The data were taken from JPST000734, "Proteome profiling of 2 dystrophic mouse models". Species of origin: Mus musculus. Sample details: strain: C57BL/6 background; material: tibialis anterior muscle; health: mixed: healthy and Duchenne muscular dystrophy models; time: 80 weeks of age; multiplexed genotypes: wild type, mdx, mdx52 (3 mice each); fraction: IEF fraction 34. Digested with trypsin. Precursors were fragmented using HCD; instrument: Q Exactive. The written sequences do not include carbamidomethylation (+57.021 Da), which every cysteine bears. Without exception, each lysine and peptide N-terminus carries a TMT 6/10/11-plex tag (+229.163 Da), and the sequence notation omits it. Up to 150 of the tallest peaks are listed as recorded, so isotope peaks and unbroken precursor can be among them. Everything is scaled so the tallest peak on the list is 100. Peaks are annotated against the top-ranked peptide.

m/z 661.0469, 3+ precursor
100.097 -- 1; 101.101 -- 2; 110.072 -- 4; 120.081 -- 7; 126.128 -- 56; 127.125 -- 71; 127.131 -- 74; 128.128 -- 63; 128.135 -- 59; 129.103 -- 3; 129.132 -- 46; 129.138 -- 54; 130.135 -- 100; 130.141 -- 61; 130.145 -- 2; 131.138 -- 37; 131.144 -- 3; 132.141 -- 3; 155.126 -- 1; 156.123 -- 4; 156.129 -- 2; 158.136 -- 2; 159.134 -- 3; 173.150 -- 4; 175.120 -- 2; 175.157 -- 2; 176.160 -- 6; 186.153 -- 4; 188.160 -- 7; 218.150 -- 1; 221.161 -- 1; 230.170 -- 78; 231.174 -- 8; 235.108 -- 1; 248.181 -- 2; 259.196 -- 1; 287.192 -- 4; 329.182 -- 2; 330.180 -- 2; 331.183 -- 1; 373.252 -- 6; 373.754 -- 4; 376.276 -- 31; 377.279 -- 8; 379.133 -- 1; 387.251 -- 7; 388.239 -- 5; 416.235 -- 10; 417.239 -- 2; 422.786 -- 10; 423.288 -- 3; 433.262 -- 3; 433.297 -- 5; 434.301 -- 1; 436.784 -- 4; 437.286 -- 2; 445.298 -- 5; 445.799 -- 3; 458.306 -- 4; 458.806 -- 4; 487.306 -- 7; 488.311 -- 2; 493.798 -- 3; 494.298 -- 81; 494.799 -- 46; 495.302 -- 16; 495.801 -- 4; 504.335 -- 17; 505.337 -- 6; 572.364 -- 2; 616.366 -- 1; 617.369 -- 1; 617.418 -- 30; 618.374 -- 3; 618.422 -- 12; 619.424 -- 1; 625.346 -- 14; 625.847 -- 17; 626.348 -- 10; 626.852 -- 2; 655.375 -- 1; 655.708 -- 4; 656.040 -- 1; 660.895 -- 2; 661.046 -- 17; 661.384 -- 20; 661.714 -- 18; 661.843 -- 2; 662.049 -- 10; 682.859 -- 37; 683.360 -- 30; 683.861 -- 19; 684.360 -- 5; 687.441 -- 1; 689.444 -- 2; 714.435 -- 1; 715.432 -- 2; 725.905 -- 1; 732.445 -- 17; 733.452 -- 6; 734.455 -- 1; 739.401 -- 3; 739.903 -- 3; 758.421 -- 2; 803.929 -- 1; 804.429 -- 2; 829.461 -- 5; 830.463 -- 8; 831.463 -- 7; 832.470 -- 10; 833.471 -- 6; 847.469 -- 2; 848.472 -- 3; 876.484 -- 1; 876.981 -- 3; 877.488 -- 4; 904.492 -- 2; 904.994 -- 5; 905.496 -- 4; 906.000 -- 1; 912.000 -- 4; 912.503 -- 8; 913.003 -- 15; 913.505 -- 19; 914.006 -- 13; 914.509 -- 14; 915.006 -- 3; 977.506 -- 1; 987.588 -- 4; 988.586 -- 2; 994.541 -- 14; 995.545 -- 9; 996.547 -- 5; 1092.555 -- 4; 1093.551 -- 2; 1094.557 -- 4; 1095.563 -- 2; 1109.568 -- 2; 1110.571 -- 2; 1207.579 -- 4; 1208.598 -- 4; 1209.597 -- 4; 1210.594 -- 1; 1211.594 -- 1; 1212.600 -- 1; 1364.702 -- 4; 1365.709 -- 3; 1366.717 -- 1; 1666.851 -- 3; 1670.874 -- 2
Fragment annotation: 376.28 is y1 +K; 504.34 is y2 +Q; 617.42 is y3 +I; 732.45 is y4 +D; 847.47 is y5 +D; 994.54 is y6 +F; 1109.57 is y7 +D; 287.19 is b1 +G; 416.24 is b2 +E; 387.25 is b3(2+) +K; 436.78 is b4(2+) +V; 987.59 is b5 +D; 494.30 is b5(2+); 625.35 is b7(2+) +FD; 1364.70 is b8 +D; 682.86 is b8(2+); 739.40 is b9(2+) +I; 487.31 is y2-NH3; 714.44 is y4-H2O; 829.46 is y5-H2O; 977.51 is y6-NH3; 259.20 is a1; 388.24 is a2; 655.38 is precursor-NH3(3+); 661.05 is precursor(3+); 572.36 is internal KVD; 120.08 is F immonium; 230.17 is whole tag; 126.13 is tag reporter; 127.13 is tag reporter; 127.13 is tag reporter; 128.13 is tag reporter; 128.14 is tag reporter; 129.13 is tag reporter; 129.14 is tag reporter; 130.14 is tag reporter; 130.14 is tag reporter; 130.15 is tag reporter; 131.14 is tag reporter; 131.14 is tag reporter; 132.14 is tag reporter+i; 231.17 is whole tag+i; 377.28 is y1+i; 417.24 is b2+i; 437.29 is b4(2+)+i; 488.31 is y2-NH3+i; 494.80 is b5(2+)+i; 495.30 is b5(2+)+2i; 495.80 is b5(2+)+3i; 505.34 is y2+i; 618.42 is y3+i; 619.42 is y3+2i; 625.85 is b7(2+)+i; 626.35 is b7(2+)+2i; 626.85 is b7(2+)+3i; 661.38 is precursor(3+)+i; 661.71 is precursor(3+)+2i; 662.05 is precursor(3+)+3i; 683.36 is b8(2+)+i; 683.86 is b8(2+)+2i; 684.36 is b8(2+)+3i; 733.45 is y4+i; 734.46 is y4+2i; 739.90 is b9(2+)+i; 988.59 is b5+i; 995.55 is y6+i; 996.55 is y6+2i; 1110.57 is y7+i; 1365.71 is b8+i; 1366.72 is b8+2i
Peptide matches:
1. GEKVDFDDIQK (confidence 0.99)
Modifications: only the fixed ones
Molecular formula: C80[13C]12H148N17[15N]3O27
Theoretical neutral mass: 1980.1136 Da
Precursor error: +2.6 ppm
Explained intensity: 82%
Bonds covered: 10 of 10
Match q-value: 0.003
Source protein: Troponin T, fast skeletal muscle (Tnnt3, Q9QZ47)
Location: 65-75
Species: Mus musculus
Peptide ends: one end was not made by the enzyme
Order not fixed by the main ion series: none